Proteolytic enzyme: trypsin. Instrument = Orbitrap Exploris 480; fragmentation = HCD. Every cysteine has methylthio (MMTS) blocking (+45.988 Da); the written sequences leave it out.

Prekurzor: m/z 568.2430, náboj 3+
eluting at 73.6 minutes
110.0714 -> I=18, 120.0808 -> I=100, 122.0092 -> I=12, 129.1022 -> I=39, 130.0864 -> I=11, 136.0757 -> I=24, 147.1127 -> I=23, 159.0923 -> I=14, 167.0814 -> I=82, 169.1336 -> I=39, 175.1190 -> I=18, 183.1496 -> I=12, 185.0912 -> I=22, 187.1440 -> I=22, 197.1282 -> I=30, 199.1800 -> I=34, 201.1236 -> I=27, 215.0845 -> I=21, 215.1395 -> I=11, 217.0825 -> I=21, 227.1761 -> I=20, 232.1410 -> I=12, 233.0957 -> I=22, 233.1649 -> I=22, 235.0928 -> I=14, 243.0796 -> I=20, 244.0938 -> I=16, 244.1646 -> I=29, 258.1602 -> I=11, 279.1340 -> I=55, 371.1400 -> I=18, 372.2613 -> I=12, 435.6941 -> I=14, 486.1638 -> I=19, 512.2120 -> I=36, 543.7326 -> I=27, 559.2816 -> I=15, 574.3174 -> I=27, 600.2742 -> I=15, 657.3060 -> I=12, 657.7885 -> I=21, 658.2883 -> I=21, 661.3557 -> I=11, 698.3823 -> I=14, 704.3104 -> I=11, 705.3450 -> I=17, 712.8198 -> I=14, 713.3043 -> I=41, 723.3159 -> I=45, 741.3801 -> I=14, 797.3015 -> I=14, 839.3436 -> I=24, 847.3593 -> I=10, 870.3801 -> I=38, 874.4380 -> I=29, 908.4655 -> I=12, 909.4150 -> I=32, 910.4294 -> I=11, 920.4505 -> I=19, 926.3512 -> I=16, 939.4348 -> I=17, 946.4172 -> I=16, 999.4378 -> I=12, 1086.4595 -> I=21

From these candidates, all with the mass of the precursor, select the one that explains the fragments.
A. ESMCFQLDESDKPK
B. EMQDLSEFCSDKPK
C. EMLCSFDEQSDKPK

EMQDLSEFCSDKPK, listed as B.

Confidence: firm
Fragment ions:
120.0808,immonium F
129.1022,y1-18
130.0864,y1-17
147.1127,y1
233.0957,a2
243.0796,b2-18
244.1646,y2
371.1400,b3-18
372.2613,y3
435.6941,y7^2
486.1638,b4-18
543.7326,y9^2
574.3174,y5
600.2742,y10^2
657.7885,y11^2
658.2883,y11^2 13C
712.8198,y12-18^2
713.3043,y12-17^2
723.3159,y6
870.3801,y7
999.4378,y8
1086.4595,y9